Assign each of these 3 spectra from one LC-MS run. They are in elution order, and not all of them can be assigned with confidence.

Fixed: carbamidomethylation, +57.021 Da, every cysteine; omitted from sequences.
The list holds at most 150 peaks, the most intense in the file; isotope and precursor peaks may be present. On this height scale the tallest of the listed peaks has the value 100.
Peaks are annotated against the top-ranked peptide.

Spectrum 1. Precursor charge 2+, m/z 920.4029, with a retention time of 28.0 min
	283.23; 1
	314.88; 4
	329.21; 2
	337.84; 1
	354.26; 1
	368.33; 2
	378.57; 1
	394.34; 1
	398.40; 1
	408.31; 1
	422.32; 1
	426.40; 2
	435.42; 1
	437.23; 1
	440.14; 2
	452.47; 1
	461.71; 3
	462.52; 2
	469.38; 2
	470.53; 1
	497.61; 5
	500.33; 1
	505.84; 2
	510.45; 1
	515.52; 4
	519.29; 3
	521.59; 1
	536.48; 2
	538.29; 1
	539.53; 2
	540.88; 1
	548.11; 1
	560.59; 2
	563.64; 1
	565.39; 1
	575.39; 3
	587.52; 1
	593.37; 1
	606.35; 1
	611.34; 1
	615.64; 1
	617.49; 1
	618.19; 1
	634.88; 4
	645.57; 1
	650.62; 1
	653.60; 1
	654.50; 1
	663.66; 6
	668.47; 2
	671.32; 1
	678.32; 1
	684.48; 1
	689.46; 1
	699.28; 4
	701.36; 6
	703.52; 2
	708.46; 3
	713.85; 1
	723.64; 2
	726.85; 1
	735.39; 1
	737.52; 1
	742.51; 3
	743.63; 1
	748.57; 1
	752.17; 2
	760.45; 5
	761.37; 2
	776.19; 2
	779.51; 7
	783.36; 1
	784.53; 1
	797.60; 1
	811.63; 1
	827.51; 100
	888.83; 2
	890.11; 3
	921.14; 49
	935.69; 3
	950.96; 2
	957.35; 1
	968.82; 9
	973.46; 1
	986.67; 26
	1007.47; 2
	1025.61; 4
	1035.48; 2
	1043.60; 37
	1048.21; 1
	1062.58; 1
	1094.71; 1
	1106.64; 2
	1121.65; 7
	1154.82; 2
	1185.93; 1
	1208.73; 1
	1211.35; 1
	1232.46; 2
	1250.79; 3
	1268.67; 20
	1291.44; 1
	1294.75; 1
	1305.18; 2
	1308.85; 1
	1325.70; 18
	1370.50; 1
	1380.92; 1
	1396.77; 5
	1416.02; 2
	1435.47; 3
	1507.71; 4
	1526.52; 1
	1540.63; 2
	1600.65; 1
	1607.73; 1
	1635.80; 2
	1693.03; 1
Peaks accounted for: b6 at 515.52 | y5 at 519.29 | y13^2 at 634.88 | y14^2 at 663.66 | y7-H2O at 701.36 | y16^2 at 742.51 | b9-H2O at 779.51 | y18^2 at 827.51 | y10 at 986.67 | y11-H2O at 1025.61 | y11 at 1043.60 | b13 at 1121.65 | y13-H2O at 1250.79 | y13 at 1268.67 | y14 at 1325.70 | y15 at 1396.77 | b17 at 1507.71 | y18-H2O at 1635.80
Likeliest peptide: GEP[Oxidation]GSAGPQGPP[Oxidation]GP[Oxidation]SGEEGK (0.45); GEP[Oxidation]GSAGPQGP[Oxidation]P[Oxidation]GPSGEEGK (0.25)

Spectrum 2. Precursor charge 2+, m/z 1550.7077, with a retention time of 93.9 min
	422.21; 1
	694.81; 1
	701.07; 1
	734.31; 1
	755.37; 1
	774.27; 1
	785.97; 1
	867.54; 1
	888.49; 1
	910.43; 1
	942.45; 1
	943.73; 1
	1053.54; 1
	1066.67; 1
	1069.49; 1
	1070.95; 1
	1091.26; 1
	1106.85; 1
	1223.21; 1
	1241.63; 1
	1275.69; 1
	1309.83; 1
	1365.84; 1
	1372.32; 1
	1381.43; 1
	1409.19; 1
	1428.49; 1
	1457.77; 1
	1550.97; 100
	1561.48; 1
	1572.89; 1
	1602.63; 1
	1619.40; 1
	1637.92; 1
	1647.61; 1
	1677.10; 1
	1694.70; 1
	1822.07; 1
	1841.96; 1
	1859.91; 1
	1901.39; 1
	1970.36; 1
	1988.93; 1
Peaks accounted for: y10 at 942.45 | y11-H2O at 1053.54 | y13 at 1241.63 | y27^2 at 1275.69 | y30^2 at 1409.19 | y17 at 1637.92 | y18 at 1694.70 | b20-H2O at 1841.96 | b20 at 1859.91
Likeliest peptide: GLP[Oxidation]GPP[Oxidation]GAP[Oxidation]GPQGFQGP[Oxidation]PGEP[Oxidation]GEPGASGPM[Oxidation]GPR (0.20); GLPGPP[Oxidation]GAP[Oxidation]GP[Oxidation]QGFQGP[Oxidation]PGEP[Oxidation]GEP[Oxidation]GASGPMGPR (0.10)

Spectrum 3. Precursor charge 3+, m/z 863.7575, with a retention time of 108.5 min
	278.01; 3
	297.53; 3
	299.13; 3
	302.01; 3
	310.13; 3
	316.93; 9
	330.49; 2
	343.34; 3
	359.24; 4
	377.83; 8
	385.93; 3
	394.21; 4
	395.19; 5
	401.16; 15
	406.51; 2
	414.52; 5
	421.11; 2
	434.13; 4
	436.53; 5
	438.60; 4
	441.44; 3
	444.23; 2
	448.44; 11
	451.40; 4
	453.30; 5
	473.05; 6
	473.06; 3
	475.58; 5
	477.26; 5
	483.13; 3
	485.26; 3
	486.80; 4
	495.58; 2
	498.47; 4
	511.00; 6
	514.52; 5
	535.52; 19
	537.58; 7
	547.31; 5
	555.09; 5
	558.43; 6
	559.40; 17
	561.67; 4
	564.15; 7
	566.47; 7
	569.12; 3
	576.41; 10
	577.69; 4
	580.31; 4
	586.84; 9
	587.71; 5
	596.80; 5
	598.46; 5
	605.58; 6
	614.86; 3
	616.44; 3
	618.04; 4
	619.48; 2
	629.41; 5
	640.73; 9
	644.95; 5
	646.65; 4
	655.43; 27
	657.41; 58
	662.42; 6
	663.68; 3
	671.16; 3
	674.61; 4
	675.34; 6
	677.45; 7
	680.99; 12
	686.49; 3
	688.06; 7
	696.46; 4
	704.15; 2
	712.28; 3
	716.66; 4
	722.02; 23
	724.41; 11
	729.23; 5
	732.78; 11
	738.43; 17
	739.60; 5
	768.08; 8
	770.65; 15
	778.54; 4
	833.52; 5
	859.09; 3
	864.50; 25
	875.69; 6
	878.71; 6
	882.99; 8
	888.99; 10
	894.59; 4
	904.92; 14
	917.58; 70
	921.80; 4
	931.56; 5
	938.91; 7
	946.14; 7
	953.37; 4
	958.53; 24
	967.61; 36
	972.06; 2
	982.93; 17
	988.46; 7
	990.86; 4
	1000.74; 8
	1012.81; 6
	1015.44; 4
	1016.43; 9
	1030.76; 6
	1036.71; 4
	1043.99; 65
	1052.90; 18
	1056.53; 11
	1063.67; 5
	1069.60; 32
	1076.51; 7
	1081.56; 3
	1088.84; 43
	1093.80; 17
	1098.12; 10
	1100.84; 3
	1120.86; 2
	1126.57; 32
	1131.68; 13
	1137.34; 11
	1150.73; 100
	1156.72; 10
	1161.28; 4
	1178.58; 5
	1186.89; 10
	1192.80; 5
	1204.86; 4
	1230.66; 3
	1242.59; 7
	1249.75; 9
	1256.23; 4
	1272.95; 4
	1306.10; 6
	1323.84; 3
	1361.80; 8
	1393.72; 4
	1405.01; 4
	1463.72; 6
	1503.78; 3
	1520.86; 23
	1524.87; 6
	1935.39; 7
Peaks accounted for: b4-H2O at 299.13 | y11^2 at 535.52 | y7 at 655.43 | b8 at 657.41 | b18^2 at 732.78 | b9-H2O at 738.43 | b9-H2O iso1 at 739.60 | y20^2 at 888.99 | y21^2 at 917.58 | y24^2 or b25-H2O^2 at 1043.99 | b25^2 at 1052.90 | y11 at 1069.60 | b26^2 at 1088.84 | y25^2 at 1093.80 | y12 at 1126.57 | y26^2 at 1137.34 | y27-H2O^2 at 1156.72 | b15-H2O at 1230.66 | b18 at 1463.72 | b19 at 1520.86
Likeliest peptide: GSDGSVGPVGPAGPIGSAGPP[Oxidation]GFP[Oxidation]GAP[Oxidation]GPK (0.35)

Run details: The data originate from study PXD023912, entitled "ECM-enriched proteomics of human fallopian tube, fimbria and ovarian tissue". The sample originates from Homo sapiens. Sequential compartmental extraction to enrich ECM; urea solubilisation, reduction, alkylation, PNGaseF deglycosylation, LysC and trypsin digestion, C18 desalting; LC-MS/MS on Q Exactive. Sample conditions: material: fimbria; clinical group: healthy; extract: ECM-enriched fraction. The protein sample was treated with trypsin for digestion. MS used: Q Exactive. Fragment masses are of low resolution, good to about 0.5 m/z.